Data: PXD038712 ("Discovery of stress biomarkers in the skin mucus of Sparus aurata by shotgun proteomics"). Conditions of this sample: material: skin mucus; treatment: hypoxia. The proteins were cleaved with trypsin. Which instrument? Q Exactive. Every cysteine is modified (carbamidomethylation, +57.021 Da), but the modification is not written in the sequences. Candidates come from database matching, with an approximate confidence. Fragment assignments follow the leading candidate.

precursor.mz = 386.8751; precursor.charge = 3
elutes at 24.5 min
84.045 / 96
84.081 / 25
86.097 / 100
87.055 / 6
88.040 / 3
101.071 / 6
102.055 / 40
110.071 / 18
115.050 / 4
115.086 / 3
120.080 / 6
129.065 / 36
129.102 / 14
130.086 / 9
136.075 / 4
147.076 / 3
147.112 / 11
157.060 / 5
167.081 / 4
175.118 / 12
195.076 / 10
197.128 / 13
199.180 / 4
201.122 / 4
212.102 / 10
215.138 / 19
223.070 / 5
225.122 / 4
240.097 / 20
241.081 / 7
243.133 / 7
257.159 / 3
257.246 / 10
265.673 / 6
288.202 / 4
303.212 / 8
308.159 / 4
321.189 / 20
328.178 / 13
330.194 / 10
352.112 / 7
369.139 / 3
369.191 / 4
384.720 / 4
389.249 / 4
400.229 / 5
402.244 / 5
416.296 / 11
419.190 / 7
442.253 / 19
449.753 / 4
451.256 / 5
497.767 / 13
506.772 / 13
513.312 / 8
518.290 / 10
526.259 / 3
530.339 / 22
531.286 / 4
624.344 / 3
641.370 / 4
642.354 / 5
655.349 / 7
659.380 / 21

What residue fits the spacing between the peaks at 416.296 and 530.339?
The residue mass of asparagine (N) is 114.043, which matches the gap of 114.043.

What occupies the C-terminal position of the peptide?
Lysine (K).

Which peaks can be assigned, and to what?
m/z 84.045: immonium E-H2O
m/z 84.081: immonium K-NH3
m/z 86.097: immonium L/I
m/z 87.055: immonium N
m/z 101.071: immonium Q
m/z 102.055: a1
m/z 129.102: y1-H2O
m/z 130.086: y1-NH3
m/z 147.112: y1
m/z 215.138: internal-EL-CO
m/z 225.122: internal-EL-H2O
m/z 240.097: b2-H2O
m/z 241.081: b2-NH3
m/z 243.133: internal-EL
m/z 257.159: y4-NH3²⁺
m/z 265.673: y4²⁺
m/z 303.212: y2
m/z 321.189: y5-H2O²⁺
m/z 330.194: y5²⁺
m/z 369.139: b3-H2O
m/z 416.296: y3
m/z 442.253: y7-H2O²⁺
m/z 451.256: y7²⁺
m/z 506.772: y8-NH3²⁺
m/z 513.312: y4-NH3
m/z 530.339: y4
m/z 641.370: y5-H2O
m/z 642.354: y5-NH3
m/z 659.380: y5

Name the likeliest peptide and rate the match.
- EQELENLRK - 99%

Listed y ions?
y1, y2, y3, y4, y5 and y7.

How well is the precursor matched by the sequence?
-0.5 ppm, based on a calculated m/z of 386.8753.

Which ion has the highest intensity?
m/z 86.097, ion immonium L/I, the immonium ion of leucine or isoleucine.